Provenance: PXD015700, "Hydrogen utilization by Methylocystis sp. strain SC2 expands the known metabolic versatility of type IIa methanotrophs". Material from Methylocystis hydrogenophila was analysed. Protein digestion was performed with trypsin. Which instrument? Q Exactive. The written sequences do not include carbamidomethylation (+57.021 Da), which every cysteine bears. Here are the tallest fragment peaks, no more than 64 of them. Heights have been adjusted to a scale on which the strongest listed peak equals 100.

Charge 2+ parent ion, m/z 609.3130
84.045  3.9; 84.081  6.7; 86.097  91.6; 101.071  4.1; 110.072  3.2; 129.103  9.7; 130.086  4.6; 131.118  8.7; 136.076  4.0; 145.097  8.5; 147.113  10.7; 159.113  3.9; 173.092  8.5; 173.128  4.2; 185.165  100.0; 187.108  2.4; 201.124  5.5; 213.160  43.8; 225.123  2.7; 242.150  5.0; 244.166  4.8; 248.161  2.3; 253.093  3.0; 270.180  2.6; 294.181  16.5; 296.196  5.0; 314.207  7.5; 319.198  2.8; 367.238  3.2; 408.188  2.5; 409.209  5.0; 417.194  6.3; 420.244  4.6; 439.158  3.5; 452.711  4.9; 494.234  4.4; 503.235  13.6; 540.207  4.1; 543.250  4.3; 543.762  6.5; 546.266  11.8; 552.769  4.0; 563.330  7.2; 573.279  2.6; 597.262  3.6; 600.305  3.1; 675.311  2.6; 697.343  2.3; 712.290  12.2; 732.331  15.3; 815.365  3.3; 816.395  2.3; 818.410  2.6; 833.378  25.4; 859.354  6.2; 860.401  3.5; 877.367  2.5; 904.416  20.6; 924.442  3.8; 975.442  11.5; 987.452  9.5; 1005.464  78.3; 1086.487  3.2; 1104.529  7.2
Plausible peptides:
1. IVTATGEHDFK (0.99)
Modifications: none
Elemental formula: C54H84N14O18
Calculated monoisotopic mass: 1216.6088 Da
Precursor error: +2.2 ppm
Explained intensity: 83%
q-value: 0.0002
From protein: DUF192 domain-containing protein (F7D13_00815, A0ABX6EMD3)
Residues: 24-34
Precursor neutral mass: 1216.611 Da
Labelled peaks: 147.113 [y1]; 294.181 [y2]; 409.209 [y3]; 546.266 [y4]; 675.311 [y5]; 732.331 [y6]; 833.378 [y7]; 417.194 [y7(2+)]; 904.416 [y8]; 452.711 [y8(2+)]; 1005.464 [y9]; 503.235 [y9(2+)]; 1104.529 [y10]; 552.769 [y10(2+)]; 213.160 [b2]; 314.207 [b3]; 924.442 [b9]; 129.103 [y1-18]; 130.086 [y1-17]; 815.365 [y7-18]; 408.188 [y7-18(2+)]; 987.452 [y9-18]; 494.234 [y9-18(2+)]; 543.762 [y10-18(2+)]; 296.196 [b3-18]; 367.238 [b4-18]; 185.165 [a2]; 600.305 [p-18(2+)]; 145.097 [int. TA-28]; 173.092 [int. TA]; 173.128 [int. VT-28]; 201.124 [int. VT]; 253.093 [int. HD]; 439.158 [int. GEHD]; 84.045 [immonium E-18]; 84.081 [immonium K-17]; 86.097 [immonium L/I]; 110.072 [immonium H]